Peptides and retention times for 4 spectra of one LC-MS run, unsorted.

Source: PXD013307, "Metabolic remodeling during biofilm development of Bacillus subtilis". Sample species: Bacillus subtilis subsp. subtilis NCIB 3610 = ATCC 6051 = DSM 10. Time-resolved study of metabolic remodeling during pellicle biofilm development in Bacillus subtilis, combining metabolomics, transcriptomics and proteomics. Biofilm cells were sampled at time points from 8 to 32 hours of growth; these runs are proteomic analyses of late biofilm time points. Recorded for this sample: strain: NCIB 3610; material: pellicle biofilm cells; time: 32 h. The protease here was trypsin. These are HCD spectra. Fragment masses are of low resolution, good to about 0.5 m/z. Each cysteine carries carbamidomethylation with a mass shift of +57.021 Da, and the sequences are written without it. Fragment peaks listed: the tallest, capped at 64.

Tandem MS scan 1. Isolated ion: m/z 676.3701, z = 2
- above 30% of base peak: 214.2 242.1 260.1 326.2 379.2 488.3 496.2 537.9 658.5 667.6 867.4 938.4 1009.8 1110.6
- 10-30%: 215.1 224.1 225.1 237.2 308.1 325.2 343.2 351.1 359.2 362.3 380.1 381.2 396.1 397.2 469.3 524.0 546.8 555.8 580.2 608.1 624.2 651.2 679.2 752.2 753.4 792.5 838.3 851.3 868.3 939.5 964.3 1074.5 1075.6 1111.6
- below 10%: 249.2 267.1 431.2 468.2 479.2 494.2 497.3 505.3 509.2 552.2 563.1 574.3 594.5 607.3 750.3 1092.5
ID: QLTAANEQHVIK
Reliability: high, 99%
Labelled peaks: y2 at 260.1; y3 at 359.2; y4 at 496.2; y5 at 624.2; y6 at 753.4; y7 at 867.4; y8 at 938.4; y9(2+) at 505.3; y10 at 1110.6; y10(2+) at 555.8; b2 at 242.1; b3 at 343.2; b10 at 1092.5; y5-17 at 607.3; b2-18 at 224.1; b3-18 at 325.2; b3-17 at 326.2; b4-18 at 396.1; b4-17 at 397.2; b5-17 at 468.2; b8-18 at 838.3; b10-18 at 1074.5; a2 at 214.2; precursor-18(2+) at 667.6; y4 isotope at 497.3; y7 isotope at 868.3; y8 isotope at 939.5; y10 isotope at 1111.6
Recorded at 22.6 min

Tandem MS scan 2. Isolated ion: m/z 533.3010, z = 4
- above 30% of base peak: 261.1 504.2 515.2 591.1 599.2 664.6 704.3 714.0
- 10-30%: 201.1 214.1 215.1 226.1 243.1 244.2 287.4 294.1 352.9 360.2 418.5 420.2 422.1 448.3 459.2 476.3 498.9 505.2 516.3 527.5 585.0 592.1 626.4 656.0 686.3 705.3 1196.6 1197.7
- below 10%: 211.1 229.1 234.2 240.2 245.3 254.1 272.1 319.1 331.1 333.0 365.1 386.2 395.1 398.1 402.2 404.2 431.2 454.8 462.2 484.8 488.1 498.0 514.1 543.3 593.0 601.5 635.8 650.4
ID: KTTKPVLEVAEMVLSGSVNK
Reliability: high, 99%
Labelled peaks: y2 at 261.1; y3 at 360.2; y5 at 504.2; y6 at 591.1; y7 at 704.3; y7(2+) at 352.9; y8(2+) at 402.2; b3 at 331.1; b4 at 459.2; b9(2+) at 498.9; b11 at 1196.6; b11(2+) at 599.2; b12(2+) at 664.6; b13(2+) at 714.0; b14(3+) at 514.1; y2-18 at 243.1; y7-18 at 686.3; a4 at 431.2; y5 isotope at 505.2; y6 isotope at 592.1; y7 isotope at 705.3
Recorded at 51.4 min

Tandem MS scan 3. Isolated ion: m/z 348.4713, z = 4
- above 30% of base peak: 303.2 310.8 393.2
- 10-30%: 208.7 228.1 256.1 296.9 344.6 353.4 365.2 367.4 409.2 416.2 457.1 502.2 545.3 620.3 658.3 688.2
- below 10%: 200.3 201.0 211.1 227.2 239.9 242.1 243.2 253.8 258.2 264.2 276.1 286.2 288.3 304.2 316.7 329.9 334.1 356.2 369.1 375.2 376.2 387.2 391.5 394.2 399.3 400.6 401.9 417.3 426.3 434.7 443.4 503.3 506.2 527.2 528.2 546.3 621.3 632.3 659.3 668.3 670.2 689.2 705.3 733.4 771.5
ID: RVHINILEIKR
Reliability: high, 99%
Labelled peaks: y2 at 303.2; y3 at 416.2; y3(2+) at 208.7; y4 at 545.3; y5 at 658.3; y6 at 771.5; b2 at 256.1; b3 at 393.2; b4 at 506.2; b5 at 620.3; b5(2+) at 310.8; b6 at 733.4; b6(2+) at 367.4; y3-17 at 399.3; b3-18 at 375.2; b3-17 at 376.2; a2 at 228.1; a3 at 365.2; b3 isotope at 394.2; y3 isotope at 417.3; y4 isotope at 546.3; b5 isotope at 621.3; y5 isotope at 659.3
Recorded at 31.2 min

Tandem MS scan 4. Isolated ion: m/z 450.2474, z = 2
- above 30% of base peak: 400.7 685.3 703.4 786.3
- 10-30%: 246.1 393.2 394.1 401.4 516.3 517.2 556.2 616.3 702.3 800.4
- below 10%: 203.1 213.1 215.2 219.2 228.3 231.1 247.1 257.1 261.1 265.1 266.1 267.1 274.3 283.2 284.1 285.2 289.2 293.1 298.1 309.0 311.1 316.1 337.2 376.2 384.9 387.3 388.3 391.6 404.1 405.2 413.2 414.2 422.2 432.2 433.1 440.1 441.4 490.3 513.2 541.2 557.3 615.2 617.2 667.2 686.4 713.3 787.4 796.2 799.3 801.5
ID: LTEYFVK
Reliability: high, 98%
Labelled peaks: y2 at 246.1; y3 at 393.2; y4 at 556.2; y5 at 685.3; y6 at 786.3; y6(2+) at 394.1; b2 at 215.2; y3-17 at 376.2; a3 at 316.1; y4 isotope at 557.3; y5 isotope at 686.4; y6 isotope at 787.4
Recorded at 32.6 min